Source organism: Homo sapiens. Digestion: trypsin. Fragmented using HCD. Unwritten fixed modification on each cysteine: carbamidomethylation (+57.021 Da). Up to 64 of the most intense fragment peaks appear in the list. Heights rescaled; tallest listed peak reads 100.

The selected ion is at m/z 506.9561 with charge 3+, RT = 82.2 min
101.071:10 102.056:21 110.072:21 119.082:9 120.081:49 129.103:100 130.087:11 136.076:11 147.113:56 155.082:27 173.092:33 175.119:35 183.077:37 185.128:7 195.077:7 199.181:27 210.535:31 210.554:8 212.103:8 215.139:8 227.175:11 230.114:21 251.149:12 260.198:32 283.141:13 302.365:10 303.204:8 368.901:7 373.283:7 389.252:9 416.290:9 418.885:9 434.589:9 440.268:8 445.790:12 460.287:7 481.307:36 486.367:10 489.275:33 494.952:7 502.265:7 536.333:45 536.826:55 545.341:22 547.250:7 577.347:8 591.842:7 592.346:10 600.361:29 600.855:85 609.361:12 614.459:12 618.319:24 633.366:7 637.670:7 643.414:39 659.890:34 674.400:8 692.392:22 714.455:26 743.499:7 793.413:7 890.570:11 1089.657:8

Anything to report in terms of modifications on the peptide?
No modification to report.

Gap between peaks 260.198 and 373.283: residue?
A residue mass of 113.084, that of leucine or isoleucine (L/I), matches the observed gap of 113.085.

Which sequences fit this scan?
1) EATQQAFEKLILK (secure)

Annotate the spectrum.
ion	m/z
imm. Q	101.071
a1	102.056
imm. F	120.081
y1-H2O	129.103
y1-NH3	130.087
y1	147.113
a2	173.092
b2-H2O	183.077
int. LI-CO	199.181
int. TQ-H2O	212.103
int. LI	227.175
int. TQ	230.114
y2	260.198
y3	373.283
y7++	445.790
y8++	481.307
y4	486.367
y9-H2O++	536.333
y9-NH3++	536.826
y9++	545.341
y10-H2O++	600.361
y10-NH3++	600.855
y10++	609.361
y5	614.459
y11++	659.890
y6	743.499
y7	890.570
y9	1089.657

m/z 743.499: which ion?
The annotation at m/z 743.499 is y6, which stands for the last 6 residues (EKLILK), charge 1+.

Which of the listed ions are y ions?
y1, y2, y3, y4, y5, y6, y7, y8, y9, y10 and y11.